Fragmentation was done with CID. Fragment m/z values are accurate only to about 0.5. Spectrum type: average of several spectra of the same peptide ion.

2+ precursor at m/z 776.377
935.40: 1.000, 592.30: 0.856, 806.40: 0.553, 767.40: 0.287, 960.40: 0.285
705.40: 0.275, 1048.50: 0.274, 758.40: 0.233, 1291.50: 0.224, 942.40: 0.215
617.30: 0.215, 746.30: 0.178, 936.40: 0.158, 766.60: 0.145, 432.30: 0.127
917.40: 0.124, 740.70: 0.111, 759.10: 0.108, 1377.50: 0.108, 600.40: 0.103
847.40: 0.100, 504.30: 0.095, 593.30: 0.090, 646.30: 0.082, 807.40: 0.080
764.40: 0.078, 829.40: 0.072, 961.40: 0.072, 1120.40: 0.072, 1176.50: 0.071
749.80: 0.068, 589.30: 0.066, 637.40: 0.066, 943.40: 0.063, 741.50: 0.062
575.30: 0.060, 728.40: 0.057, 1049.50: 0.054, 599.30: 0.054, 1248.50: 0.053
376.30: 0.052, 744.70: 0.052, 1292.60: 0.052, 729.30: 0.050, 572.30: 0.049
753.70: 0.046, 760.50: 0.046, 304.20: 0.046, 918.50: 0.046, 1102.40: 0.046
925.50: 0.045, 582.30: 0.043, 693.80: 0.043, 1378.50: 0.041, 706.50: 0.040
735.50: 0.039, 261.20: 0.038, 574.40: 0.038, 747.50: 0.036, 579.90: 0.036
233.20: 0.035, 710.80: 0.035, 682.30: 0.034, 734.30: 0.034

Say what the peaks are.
{"233.20": "a2", "261.20": "b2", "304.20": "y2", "376.30": "b3", "432.30": "y3", "504.30": "b4", "575.30": "y4-NH3", "589.30": "a5", "592.30": "y4", "593.30": "y4 M+1", "599.30": "b5-H2O", "600.40": "b5-NH3", "617.30": "b5", "646.30": "y10^2", "705.40": "y5", "706.50": "y5 M+1", "728.40": "b6-H2O", "746.30": "b6", "767.40": "precursor-H2O^2", "806.40": "y6", "807.40": "y6 M+1", "829.40": "b7-H2O", "847.40": "b7", "917.40": "y7-H2O", "935.40": "y7", "936.40": "y7 M+1", "942.40": "b8-H2O", "960.40": "b8", "961.40": "b8 M+1", "1048.50": "y8", "1049.50": "y8 M+1", "1102.40": "b9-H2O", "1120.40": "b9", "1176.50": "y9", "1248.50": "b10", "1291.50": "y10", "1292.60": "y10 M+1", "1377.50": "b11", "1378.50": "b11 M+1"}

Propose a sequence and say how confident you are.
1. FIDQIETLC(cam)QER 0.99

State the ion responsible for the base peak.
m/z 935.40 is assigned as y7, that is, the last 7 residues (ETLCQER), charge 1+.

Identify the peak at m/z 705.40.
You are looking at y5 at m/z 705.40, which corresponds to the last 5 residues (LCQER), charge 1+.